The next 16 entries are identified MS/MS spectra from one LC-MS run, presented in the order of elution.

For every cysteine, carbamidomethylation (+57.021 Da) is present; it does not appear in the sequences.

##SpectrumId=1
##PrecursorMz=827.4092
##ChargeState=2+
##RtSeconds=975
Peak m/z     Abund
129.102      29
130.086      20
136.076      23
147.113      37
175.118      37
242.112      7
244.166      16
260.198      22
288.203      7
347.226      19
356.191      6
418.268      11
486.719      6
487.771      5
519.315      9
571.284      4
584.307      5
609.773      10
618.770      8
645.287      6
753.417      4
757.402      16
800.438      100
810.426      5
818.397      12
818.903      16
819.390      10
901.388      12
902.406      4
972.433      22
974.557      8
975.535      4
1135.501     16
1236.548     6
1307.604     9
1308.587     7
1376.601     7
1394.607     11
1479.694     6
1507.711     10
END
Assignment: RGEVENSEAYTASLK
Probability: 99%
Alternatives: n/a
Calculated monoisotopic mass: 1652.8006 Da
Error: +2.0 ppm
Matched intensity: 59%
Measured neutral mass: 1652.804 Da
Annotation: 147.113 (y1), 129.102 (y1-H2O), 136.076 (immonium Y), 972.433 (b9), 260.198 (y2), 130.086 (y1-NH3), 347.226 (y3), 1135.501 (b10), 818.903 (precursor-NH3++), 818.397 (precursor-H2O++), 901.388 (b8), 1394.607 (b13), 418.268 (y4), 1507.711 (b14), 609.773 (b11-H2O++), 519.315 (y5), 1307.604 (b12), 618.770 (b11++), 1376.601 (b13-H2O), 1236.548 (b11), 645.287 (b12-H2O++), 1479.694 (y14-H2O), 486.719 (b9++), 753.417 (y7), 571.284 (b5)

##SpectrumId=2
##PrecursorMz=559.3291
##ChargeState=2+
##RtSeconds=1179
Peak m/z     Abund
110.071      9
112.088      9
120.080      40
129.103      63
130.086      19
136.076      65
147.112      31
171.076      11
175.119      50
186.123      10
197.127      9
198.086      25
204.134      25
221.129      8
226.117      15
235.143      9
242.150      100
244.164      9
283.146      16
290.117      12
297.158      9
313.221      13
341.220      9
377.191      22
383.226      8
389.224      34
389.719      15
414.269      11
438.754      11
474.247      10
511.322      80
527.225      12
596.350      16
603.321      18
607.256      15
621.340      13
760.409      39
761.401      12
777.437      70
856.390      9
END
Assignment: AGIVPVSYRR
Probability: 90%
Alternatives: n/a
Calculated monoisotopic mass: 1116.6404 Da
Error: +2.9 ppm
Matched intensity: 42%
Measured neutral mass: 1116.644 Da
Annotation: 242.150 (b3), 777.437 (y6), 136.076 (immonium Y), 175.119 (y1), 760.409 (y6-NH3), 389.224 (y6++), 313.221 (a4), 438.754 (y7++), 341.220 (b4), 112.088 (immonium R-NH3)

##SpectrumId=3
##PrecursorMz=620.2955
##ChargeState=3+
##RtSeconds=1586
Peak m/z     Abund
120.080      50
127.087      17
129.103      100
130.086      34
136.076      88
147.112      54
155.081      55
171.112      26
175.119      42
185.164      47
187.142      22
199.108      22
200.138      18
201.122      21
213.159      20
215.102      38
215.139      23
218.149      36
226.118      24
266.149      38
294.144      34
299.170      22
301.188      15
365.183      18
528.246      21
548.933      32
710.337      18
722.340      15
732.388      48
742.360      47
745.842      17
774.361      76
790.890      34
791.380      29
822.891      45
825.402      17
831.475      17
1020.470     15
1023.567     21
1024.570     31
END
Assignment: (ac)-ATPGASSARDEFVYM(ox)AK
Probability: 99%
Alternatives: n/a
Calculated monoisotopic mass: 1857.8567 Da
Error: +4.3 ppm
Matched intensity: 67%
Measured neutral mass: 1857.865 Da
Annotation: 129.103 (y1-H2O), 136.076 (immonium Y), 774.361 (y14++), 155.081 (internal PG), 147.112 (y1), 120.080 (immonium F), 742.360 (y14-CH4SO++), 822.891 (y15++), 215.102 (b2), 218.149 (y2), 790.890 (y15-CH4SO++), 294.144 (b3-H2O), 130.086 (y1-NH3), 171.112 (internal TP-CO), 226.118 (internal PGA), 199.108 (internal TP), 201.122 (y2-NH3), 528.246 (y4), 365.183 (y3), 200.138 (y2-H2O), 710.337 (y12++), 127.087 (internal PG-CO), 745.842 (y13++), 301.188 (y3-CH4SO)

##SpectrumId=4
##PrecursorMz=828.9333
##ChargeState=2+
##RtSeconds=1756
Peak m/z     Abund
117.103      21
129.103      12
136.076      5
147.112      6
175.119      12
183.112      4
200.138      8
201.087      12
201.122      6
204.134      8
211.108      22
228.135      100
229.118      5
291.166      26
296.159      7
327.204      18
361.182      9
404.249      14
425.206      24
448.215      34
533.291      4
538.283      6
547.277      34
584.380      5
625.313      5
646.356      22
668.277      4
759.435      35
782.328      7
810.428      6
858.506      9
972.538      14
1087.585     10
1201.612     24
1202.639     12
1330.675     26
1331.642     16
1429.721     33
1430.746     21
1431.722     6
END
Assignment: VQVENDNVLVVSGER
Probability: 99%
Alternatives: n/a
Calculated monoisotopic mass: 1655.8479 Da
Error: +2.5 ppm
Matched intensity: 66%
Measured neutral mass: 1655.852 Da
Annotation: 228.135 (b2), 759.435 (y7), 448.215 (y4), 547.277 (y5), 1429.721 (y13), 1330.675 (y12), 1201.612 (y11), 646.356 (y6), 211.108 (b2-NH3), 327.204 (b3), 972.538 (y9), 175.119 (y1), 1087.585 (y10), 361.182 (y3), 858.506 (y8), 200.138 (a2), 782.328 (b7-NH3), 201.122 (internal VE-CO), 229.118 (internal VE), 668.277 (b6-NH3)

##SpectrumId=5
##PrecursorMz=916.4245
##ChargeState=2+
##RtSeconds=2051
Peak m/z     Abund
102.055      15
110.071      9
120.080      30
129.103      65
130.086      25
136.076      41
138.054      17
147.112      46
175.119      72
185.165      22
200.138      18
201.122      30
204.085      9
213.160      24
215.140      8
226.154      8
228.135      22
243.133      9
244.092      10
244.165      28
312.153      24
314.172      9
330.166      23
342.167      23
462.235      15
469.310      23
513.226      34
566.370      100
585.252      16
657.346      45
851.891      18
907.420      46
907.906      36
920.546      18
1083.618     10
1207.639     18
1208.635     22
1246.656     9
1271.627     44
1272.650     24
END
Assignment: ESLLEETEEDYYRR
Probability: 90%
Alternatives: n/a
Calculated monoisotopic mass: 1830.8272 Da
Error: +4.0 ppm
Matched intensity: 30%
Measured neutral mass: 1830.834 Da
Annotation: 175.119 (y1), 907.420 (precursor-H2O++), 657.346 (y4), 136.076 (immonium Y), 907.906 (precursor-NH3++), 312.153 (b3-H2O), 330.166 (b3), 851.891 (y13++), 102.055 (a1)

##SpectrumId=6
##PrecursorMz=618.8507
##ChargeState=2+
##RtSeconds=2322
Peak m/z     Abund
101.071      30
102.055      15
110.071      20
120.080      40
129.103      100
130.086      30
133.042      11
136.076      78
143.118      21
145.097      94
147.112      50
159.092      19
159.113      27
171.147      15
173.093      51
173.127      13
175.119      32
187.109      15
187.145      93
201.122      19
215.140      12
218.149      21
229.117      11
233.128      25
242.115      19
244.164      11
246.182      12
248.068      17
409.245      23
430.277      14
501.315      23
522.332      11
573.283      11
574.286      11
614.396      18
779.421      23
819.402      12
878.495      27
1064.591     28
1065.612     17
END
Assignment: TASVENLLYVK
Probability: 99%
Alternatives: n/a
Calculated monoisotopic mass: 1235.6762 Da
Error: +8.6 ppm
Matched intensity: 48%
Measured neutral mass: 1235.687 Da
Annotation: 129.103 (y1-H2O), 145.097 (a2), 136.076 (immonium Y), 173.093 (b2), 147.112 (y1), 130.086 (y1-NH3), 1064.591 (y9), 878.495 (y7), 409.245 (y3), 242.115 (b3-H2O), 102.055 (immonium E), 246.182 (y2), 522.332 (y4)

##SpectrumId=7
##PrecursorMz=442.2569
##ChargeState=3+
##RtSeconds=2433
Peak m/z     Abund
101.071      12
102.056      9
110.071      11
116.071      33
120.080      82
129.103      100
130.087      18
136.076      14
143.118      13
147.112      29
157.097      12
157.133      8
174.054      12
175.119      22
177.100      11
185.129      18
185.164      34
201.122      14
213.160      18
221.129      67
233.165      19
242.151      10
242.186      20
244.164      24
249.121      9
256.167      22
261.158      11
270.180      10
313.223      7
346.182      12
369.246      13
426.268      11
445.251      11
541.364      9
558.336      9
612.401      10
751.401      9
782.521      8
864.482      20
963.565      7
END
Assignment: TFIVLDKDFVK
Probability: 99%
Alternatives: n/a
Calculated monoisotopic mass: 1323.7438 Da
Error: +3.8 ppm
Matched intensity: 43%
Measured neutral mass: 1323.749 Da
Annotation: 129.103 (y1-H2O), 120.080 (immonium F), 221.129 (a2), 147.112 (y1), 864.482 (y7), 130.087 (y1-NH3), 249.121 (b2), 751.401 (y6), 963.565 (y8)

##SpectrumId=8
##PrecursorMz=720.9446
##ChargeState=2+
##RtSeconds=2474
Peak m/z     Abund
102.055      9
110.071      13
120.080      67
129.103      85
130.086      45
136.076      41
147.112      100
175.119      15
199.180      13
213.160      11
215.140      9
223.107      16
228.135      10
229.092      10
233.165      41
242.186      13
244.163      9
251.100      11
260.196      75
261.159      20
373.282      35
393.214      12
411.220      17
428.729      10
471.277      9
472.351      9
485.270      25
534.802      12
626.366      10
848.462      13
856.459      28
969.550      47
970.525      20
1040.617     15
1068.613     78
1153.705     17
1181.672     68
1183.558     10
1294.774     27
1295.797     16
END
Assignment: LNRIETELVLLK
Probability: 99%
Alternatives: n/a
Calculated monoisotopic mass: 1439.8712 Da
Error: +2.4 ppm
Matched intensity: 65%
Measured neutral mass: 1439.875 Da
Annotation: 147.112 (y1), 129.103 (y1-H2O), 1068.613 (b9), 260.196 (y2), 1181.672 (b10), 969.550 (b8), 130.086 (y1-NH3), 373.282 (y3), 856.459 (b7), 1294.774 (b11), 485.270 (b8++), 1040.617 (y9-NH3), 242.186 (y2-H2O), 534.802 (b9++), 213.160 (internal LV), 228.135 (b2), 626.366 (b5), 428.729 (b7++), 102.055 (immonium E), 472.351 (y4)

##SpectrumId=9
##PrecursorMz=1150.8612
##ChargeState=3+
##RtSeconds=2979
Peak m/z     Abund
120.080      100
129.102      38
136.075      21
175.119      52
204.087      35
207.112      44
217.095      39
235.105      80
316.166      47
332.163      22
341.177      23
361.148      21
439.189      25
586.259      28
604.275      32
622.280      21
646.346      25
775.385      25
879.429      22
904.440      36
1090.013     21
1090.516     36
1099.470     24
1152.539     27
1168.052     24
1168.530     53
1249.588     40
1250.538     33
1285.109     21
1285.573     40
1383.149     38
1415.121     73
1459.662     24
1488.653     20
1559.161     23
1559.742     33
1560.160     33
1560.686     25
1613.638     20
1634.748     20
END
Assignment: FSVGSGSPYAYGVLDSGYKYDM(ox)SVEEASELAR
Probability: 90%
Alternatives: n/a
Calculated monoisotopic mass: 3449.5609 Da
Error: +0.2 ppm
Matched intensity: 50%
Measured neutral mass: 3449.562 Da
Annotation: 120.080 (immonium F), 235.105 (b2), 175.119 (y1), 316.166 (b3-H2O), 207.112 (a2), 1249.588 (y22++), 217.095 (b2-H2O), 904.440 (y8), 1090.516 (y10), 604.275 (b7-H2O), 646.346 (y6), 775.385 (y7), 1168.052 (y21++), 332.163 (internal PYA), 136.075 (immonium Y), 1285.109 (y23++), 1090.013 (y19++), 622.280 (b7)

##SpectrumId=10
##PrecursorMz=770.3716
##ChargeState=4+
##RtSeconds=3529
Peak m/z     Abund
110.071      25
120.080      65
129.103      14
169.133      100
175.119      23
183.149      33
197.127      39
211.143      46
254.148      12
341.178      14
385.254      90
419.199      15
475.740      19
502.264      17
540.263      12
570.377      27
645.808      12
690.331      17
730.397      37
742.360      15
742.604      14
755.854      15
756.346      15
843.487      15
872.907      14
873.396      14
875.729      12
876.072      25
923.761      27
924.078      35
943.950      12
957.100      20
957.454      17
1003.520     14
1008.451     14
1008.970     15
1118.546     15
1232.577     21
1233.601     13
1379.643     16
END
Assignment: IPVGSPFDHLEAASFMFNDCLCGKPLR
Probability: 99%
Alternatives: n/a
Calculated monoisotopic mass: 3077.4562 Da
Error: +0.4 ppm
Matched intensity: 74%
Measured neutral mass: 3077.457 Da
Annotation: 169.133 (internal PV-CO), 385.254 (y3), 120.080 (immonium F), 211.143 (b2), 197.127 (internal PV), 730.397 (y6), 183.149 (a2), 570.377 (y5), 923.761 (y24+++), 110.071 (immonium H), 175.119 (y1), 1232.577 (y10), 475.740 (b9++), 690.331 (y11++), 502.264 (y8++), 1379.643 (y11), 843.487 (y7), 755.854 (y12++), 1118.546 (y9), 1003.520 (y8), 872.907 (y14++), 1008.451 (y17++), 943.950 (y16++), 254.148 (internal PVG), 875.729 (y22+++)

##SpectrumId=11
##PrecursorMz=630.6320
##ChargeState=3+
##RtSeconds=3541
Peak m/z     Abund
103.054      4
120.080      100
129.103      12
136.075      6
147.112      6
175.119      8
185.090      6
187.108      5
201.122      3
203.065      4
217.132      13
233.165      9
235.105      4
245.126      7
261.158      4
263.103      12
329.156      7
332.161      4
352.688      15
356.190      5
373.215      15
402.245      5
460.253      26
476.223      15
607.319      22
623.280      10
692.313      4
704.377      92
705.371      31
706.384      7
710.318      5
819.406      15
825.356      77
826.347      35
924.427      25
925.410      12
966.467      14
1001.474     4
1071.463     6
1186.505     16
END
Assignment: RGDFFSDVFDPFSPTR
Probability: 99%
Alternatives: n/a
Calculated monoisotopic mass: 1888.8744 Da
Error: -0.1 ppm
Matched intensity: 76%
Measured neutral mass: 1888.874 Da
Annotation: 120.080 (immonium F), 704.377 (y6), 825.356 (b7), 460.253 (y4), 924.427 (b8), 607.319 (y5), 1186.505 (b10), 819.406 (y7), 476.223 (b4), 352.688 (y6++), 373.215 (y3), 966.467 (y8), 217.132 (internal PF-CO), 263.103 (internal DF), 175.119 (y1), 329.156 (b3), 245.126 (internal PF), 185.090 (internal SP), 356.190 (y3-NH3), 710.318 (b6), 692.313 (b6-H2O), 203.065 (internal SD), 332.161 (internal PFS)

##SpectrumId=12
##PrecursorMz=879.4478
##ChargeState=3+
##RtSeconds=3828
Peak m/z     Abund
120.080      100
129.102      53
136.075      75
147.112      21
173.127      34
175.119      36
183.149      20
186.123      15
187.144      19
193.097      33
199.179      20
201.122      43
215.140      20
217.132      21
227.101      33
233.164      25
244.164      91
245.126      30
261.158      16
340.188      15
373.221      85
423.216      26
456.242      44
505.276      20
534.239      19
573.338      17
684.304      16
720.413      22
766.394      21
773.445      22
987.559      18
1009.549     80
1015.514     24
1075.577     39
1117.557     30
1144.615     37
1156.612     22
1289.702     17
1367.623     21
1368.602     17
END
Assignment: GYGGDYGKPEPFVIFPEITLPDPK
Probability: 90%
Alternatives: n/a
Calculated monoisotopic mass: 2635.3210 Da
Error: +0.2 ppm
Matched intensity: 44%
Measured neutral mass: 2635.322 Da
Annotation: 120.080 (immonium F), 244.164 (y2), 1009.549 (y9), 136.075 (immonium Y), 129.102 (y1-H2O), 456.242 (y4), 193.097 (a2), 1156.612 (y10), 147.112 (y1), 1367.623 (b13), 505.276 (y9++), 684.304 (b13++)

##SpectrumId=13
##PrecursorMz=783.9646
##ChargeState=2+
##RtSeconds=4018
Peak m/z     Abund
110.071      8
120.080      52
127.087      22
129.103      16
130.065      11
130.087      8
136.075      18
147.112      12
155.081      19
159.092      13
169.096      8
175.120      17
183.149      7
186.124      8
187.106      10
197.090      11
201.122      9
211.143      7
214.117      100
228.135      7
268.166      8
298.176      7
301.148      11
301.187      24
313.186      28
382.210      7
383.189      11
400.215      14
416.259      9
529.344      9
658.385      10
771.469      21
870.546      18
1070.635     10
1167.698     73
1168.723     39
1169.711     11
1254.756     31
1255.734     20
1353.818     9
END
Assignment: VNVSPSLVLELLQR
Probability: 99%
Alternatives: n/a
Calculated monoisotopic mass: 1565.9141 Da
Error: +0.4 ppm
Matched intensity: 58%
Measured neutral mass: 1565.915 Da
Annotation: 214.117 (b2), 1167.698 (y10), 1254.756 (y11), 313.186 (b3), 771.469 (y6), 870.546 (y7), 175.120 (y1), 400.215 (b4), 383.189 (b4-NH3), 197.090 (b2-NH3), 301.148 (internal NVS), 187.106 (internal VS), 658.385 (y5), 1353.818 (y12), 529.344 (y4), 416.259 (y3), 201.122 (internal SL), 169.096 (internal VS-H2O), 186.124 (a2), 298.176 (internal PSL), 382.210 (b4-H2O)

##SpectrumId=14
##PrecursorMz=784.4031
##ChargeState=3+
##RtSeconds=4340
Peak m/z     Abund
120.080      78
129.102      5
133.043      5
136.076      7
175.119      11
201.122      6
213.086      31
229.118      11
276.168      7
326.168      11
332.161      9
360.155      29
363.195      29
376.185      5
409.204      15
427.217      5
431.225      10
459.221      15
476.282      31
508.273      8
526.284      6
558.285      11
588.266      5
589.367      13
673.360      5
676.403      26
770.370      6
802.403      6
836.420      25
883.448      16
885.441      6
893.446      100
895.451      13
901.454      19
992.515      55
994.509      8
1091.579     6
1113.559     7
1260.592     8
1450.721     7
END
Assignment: LDFPDLTVPDFVVGCSIISTR
Probability: 99%
Alternatives: n/a
Calculated monoisotopic mass: 2350.1879 Da
Error: -0.2 ppm
Matched intensity: 85%
Measured neutral mass: 2350.187 Da
Annotation: 893.446 (y8), 120.080 (immonium F), 992.515 (y9), 213.086 (internal PD), 476.282 (y4), 363.195 (y3), 360.155 (internal DFP), 676.403 (y6), 836.420 (y7), 901.454 (b8), 883.448 (b8-H2O), 459.221 (internal VPDF), 589.367 (y5), 229.118 (b2), 326.168 (internal PDL), 175.119 (y1), 1260.592 (b11), 276.168 (y2), 1450.721 (y13), 1113.559 (b10), 1091.579 (y10), 201.122 (a2), 526.284 (internal PDLTV), 802.403 (b7), 376.185 (b3), 133.043 (immonium C(cam)), 588.266 (b5), 427.217 (internal PDLT)

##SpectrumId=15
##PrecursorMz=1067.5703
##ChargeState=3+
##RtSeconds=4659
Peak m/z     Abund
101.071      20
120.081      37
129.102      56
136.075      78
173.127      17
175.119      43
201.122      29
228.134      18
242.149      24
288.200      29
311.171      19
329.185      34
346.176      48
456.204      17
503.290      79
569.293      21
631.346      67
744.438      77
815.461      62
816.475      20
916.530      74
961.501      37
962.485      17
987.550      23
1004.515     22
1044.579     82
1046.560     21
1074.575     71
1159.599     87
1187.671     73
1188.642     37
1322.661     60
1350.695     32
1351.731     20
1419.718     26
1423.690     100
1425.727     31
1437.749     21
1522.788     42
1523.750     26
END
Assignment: KVQLTFDEIIYSIQVTYDGATALQSQLR
Probability: 99%
Alternatives: n/a
Calculated monoisotopic mass: 3199.6765 Da
Error: +3.9 ppm
Matched intensity: 77%
Measured neutral mass: 3199.689 Da
Annotation: 1423.690 (y13), 1159.599 (y11), 1044.579 (y10), 503.290 (y4), 136.075 (immonium Y), 744.438 (y6), 916.530 (y8), 1187.671 (b10), 1074.575 (b9), 631.346 (y5), 815.461 (y7), 1322.661 (y12), 175.119 (y1), 1522.788 (y14), 120.081 (immonium F), 961.501 (b8), 1350.695 (b11), 288.200 (y2), 201.122 (internal SI), 1419.718 (b12-H2O), 242.149 (internal QL), 987.550 (y9), 1437.749 (b12), 101.071 (immonium Q), 228.134 (internal VQ), 173.127 (internal SI-CO)

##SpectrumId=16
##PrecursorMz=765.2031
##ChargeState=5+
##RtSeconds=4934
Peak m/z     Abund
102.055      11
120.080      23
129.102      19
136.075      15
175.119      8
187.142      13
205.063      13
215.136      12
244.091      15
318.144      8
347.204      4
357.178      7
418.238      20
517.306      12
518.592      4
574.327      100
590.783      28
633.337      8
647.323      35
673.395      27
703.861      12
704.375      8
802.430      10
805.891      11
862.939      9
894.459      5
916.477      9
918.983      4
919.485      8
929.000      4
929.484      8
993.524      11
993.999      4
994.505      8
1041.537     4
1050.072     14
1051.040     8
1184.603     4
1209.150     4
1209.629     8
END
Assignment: SRGDTHLAVDQLIM(ox)GLLEDSQIRDLLNEVGVATAR
Probability: 90%
Alternatives: n/a
Calculated monoisotopic mass: 3820.9742 Da
Error: +1.3 ppm
Matched intensity: 70%
Measured neutral mass: 3820.979 Da
Annotation: 574.327 (y6), 647.323 (b12++), 590.783 (b11++), 673.395 (y7), 418.238 (y4), 244.091 (internal DQ), 1050.072 (y19++), 205.063 (internal M(ox)G), 703.861 (b13++), 517.306 (y5), 102.055 (immonium E), 805.891 (b15++), 993.524 (y18++), 802.430 (y8), 916.477 (y9), 919.485 (b9-H2O), 175.119 (y1), 318.144 (internal IM(ox)G), 918.983 (b17++), 929.000 (y17++), 518.592 (b14+++), 1041.537 (y19-NH3++), 347.204 (y3)

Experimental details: Sample from Arabidopsis thaliana. Sample conditions: strain: Col-0; material: seedling nuclei; time: 15-day-old seedlings; medium: MS medium with 1% sucrose; extract: nuclear protein extract. Proteins were subjected to digestion with trypsin. Mass spectrometer: Q Exactive Plus.